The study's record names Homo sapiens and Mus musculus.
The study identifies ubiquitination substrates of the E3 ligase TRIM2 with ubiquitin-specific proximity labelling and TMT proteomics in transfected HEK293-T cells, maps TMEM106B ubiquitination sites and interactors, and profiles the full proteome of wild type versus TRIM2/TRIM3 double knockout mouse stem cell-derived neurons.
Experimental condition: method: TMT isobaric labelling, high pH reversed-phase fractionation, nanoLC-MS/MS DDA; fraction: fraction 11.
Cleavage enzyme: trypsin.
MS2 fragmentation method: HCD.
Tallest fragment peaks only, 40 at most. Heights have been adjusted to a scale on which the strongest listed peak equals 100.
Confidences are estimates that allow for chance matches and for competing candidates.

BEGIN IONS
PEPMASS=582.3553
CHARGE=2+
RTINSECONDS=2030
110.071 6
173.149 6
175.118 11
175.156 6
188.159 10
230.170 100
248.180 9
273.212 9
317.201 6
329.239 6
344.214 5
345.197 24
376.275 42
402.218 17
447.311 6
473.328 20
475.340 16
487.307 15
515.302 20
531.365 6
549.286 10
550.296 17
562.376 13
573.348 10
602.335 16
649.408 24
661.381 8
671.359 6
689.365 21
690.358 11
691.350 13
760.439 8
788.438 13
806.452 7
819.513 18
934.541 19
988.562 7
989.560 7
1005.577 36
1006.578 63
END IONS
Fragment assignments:
y1 +K[TMT6plex]: 376.28
y2 +V: 475.34
y3 +S: 562.38
y4 +S: 649.41
y6 +GI: 819.51
b1 +[TMT6plex]-D: 345.20
b2 +G: 402.22
b3 +I: 515.30
b4 +S: 602.34
b5 +S: 689.37
b6 +V: 788.44
b5-H2O: 671.36
a1: 317.20
a3: 487.31
a6: 760.44
p-H2O(2+): 573.35
cleaved tag: 230.17
Best hit: [TMT6plex]-DGISSVK[TMT6plex]
Confidence: 0.99
Elemental formula: C45[13C]8H92N10[15N]2O16 | Neutral mass: 1162.696 Da